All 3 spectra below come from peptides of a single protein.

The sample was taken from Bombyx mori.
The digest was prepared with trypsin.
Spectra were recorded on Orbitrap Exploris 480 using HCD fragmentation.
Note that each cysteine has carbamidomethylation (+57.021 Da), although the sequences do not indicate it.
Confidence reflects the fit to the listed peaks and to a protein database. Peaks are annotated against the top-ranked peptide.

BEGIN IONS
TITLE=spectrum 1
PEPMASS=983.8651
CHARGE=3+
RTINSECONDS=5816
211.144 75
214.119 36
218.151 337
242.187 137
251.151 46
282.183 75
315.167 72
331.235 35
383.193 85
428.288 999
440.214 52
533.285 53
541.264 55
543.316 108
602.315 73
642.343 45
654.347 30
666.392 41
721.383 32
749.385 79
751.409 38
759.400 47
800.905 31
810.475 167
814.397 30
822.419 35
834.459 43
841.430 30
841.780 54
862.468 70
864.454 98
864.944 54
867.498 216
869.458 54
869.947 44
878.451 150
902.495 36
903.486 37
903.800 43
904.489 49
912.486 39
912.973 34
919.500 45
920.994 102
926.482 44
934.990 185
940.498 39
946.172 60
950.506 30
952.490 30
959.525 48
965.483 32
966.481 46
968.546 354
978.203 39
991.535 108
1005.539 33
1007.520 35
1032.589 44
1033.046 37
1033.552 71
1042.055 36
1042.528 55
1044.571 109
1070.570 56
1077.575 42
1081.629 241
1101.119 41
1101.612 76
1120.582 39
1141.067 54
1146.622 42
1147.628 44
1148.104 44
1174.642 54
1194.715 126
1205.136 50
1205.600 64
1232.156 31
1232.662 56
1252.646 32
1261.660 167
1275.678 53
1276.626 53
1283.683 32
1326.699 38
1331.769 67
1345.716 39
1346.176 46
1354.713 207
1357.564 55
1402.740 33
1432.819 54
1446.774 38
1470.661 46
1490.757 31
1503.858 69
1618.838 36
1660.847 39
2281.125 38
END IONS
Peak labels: 428.288 = y4 | 968.546 = y10 | 218.151 = y2 | 1081.629 = y11 | 867.498 = y9 | 1354.713 = y26^2 | 934.990 = b17^2 | 810.475 = y8 | 1261.660 = b24^2 | 878.451 = b16^2 | 242.187 = b2 | 1194.715 = y12 | 1044.571 = y20^2 | 991.535 = b18^2 | 543.316 = y5 | 383.193 = int. PGID | 749.385 = b7 | 1101.612 = y21^2 iso1 | 282.183 = b3-NH3 | 211.144 = int. PI | 602.315 = b6 | 1033.552 = b19-NH3^2 | 862.468 = b8 | 1503.858 = y15 | 1331.769 = y13 | 946.172 = y27^3 | 1232.662 = y23^2 iso1 | 1070.570 = b20^2 | 1432.819 = y14 | 1174.642 = y22^2 | 1275.678 = y24^2 | 959.525 = y18^2 | 759.400 = b14^2 | 251.151 = int. HL | 919.500 = b9 | 642.343 = b12^2 | 1147.628 = b11 iso1 | 926.482 = b17-NH3^2 | 1146.622 = b11 | 1101.119 = y21^2 | 666.392 = y13^2 | 1345.716 = y26-H2O^2 | 978.203 = precursor-NH3^3 | 1033.046 = b19-H2O^2 | 902.495 = y17^2 | 1042.055 = b19^2 | 1618.838 = b15 | 331.235 = y3 | 1252.646 = b24-H2O^2 | 1283.683 = b12 | 1232.156 = y23^2 | 800.905 = b15-H2O^2 | 950.506 = y18-H2O^2
Suggested sequence: IKGTSDFLGINHYATHLITGPGIDPIAK (prob. 0.99)

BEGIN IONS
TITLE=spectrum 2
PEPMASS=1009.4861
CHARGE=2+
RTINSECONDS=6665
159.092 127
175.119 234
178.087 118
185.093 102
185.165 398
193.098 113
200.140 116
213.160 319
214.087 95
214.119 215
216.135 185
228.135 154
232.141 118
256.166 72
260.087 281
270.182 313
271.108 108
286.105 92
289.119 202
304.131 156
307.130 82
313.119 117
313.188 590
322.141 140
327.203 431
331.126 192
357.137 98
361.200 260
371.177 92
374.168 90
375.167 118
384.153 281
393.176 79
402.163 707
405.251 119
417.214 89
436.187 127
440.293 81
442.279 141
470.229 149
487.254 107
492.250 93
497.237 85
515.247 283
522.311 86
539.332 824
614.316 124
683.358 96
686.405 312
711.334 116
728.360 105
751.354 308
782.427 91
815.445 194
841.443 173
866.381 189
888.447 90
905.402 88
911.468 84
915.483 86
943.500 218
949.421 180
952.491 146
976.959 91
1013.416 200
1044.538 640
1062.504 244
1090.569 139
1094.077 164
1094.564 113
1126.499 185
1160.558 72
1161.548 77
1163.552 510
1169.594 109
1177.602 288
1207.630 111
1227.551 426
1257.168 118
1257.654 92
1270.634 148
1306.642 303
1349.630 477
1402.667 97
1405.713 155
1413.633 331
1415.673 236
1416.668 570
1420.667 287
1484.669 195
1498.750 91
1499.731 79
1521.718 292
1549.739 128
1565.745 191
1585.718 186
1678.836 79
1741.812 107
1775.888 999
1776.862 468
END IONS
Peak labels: 1163.552 = y9-CH4SO | 1349.630 = y10-CH4SO | 1227.551 = y9 | 185.165 = a2 | 1413.633 = y10 | 213.160 = b2 | 270.182 = b3 | 751.354 = y5 | 1521.718 = y12-CH4SO | 1420.667 = y11-CH4SO | 361.200 = y2 | 1062.504 = y8-CH4SO | 175.119 = y1 | 1013.416 = y7 | 1484.669 = y11 | 866.381 = y6 | 1585.718 = y12 | 1126.499 = y8 | 949.421 = y7-CH4SO | 159.092 = imm(W) | 1741.812 = y14-CH4SO
Suggested sequence: VLGYTAWTLM[+15.9949]DNFEWR (prob. 0.90)

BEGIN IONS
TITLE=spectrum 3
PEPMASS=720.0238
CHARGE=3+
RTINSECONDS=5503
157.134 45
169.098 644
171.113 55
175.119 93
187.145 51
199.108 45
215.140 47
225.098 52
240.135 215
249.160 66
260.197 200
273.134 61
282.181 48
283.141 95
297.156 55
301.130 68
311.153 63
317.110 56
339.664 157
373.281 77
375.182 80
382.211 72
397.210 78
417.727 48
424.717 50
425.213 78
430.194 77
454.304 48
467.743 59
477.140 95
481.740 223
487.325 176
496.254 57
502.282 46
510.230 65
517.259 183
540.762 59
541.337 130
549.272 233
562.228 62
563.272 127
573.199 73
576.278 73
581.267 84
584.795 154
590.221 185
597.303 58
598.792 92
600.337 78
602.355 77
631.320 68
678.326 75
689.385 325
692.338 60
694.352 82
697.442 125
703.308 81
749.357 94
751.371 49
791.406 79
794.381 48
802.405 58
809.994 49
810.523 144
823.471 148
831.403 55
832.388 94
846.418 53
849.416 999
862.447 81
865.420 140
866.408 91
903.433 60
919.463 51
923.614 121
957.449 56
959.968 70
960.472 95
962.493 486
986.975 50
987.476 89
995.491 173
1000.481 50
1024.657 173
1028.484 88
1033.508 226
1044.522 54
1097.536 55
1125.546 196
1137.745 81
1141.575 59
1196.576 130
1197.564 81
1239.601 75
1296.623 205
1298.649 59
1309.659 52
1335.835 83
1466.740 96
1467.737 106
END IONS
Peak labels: 849.416 = y7 | 169.098 = b2 | 962.493 = y8 | 689.385 = y6 | 1033.508 = b11 | 240.135 = b3 | 1296.623 = y11 | 260.197 = y2 | 1125.546 = y9 | 517.259 = b11^2 | 487.325 = y4 | 995.491 = y18^2 | 1196.576 = b12 | 1467.737 = y13 iso1 | 1466.740 = y13 | 477.140 = int. CSDN | 960.472 = y17^2 iso1 | 832.388 = y7-NH3 | 749.357 = b8 | 598.792 = b12^2 | 987.476 = y18-NH3^2 iso1 | 862.447 = b9 | 375.182 = b8^2 | 397.210 = int. PALD | 425.213 = y7^2 | 430.194 = int. SDNL | 602.355 = y5 | 373.281 = y3 | 1239.601 = y10 | 959.968 = y17^2 | 903.433 = y16^2 | 692.338 = b7 | 802.405 = y14^2 | 317.110 = int. SDN | 831.403 = y7-H2O | 171.113 = int. GI | 1309.659 = b13 | 225.098 = int. SH | 919.463 = b10 | 187.145 = y3^2 | 986.975 = y18-NH3^2 | 282.181 = int. PAL
Suggested sequence: APALDSHGIGNYLCSDNLLK (prob. 0.99)
Probable second peptide in the scan: KIEGLPANPTLTLISRPPIK (3+), giving 454.304 = y4 | 541.337 = b5 | 697.442 = y6 | 810.523 = y7 | 823.471 = b8 | 1024.657 = y9 | 1137.745 = y10 | 1335.835 = y12

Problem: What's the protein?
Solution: beta-glucosidase (692627, Q86D78).

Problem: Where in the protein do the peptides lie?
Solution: APALDSHGIGNYLCSDNLLK (200-219), IKGTSDFLGINHYATHLITGPGIDPIAK (318-345), VLGYTAWTLMDNFEWR (433-448).

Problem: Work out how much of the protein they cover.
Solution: They account for 64 of the protein's 491 residues (13%).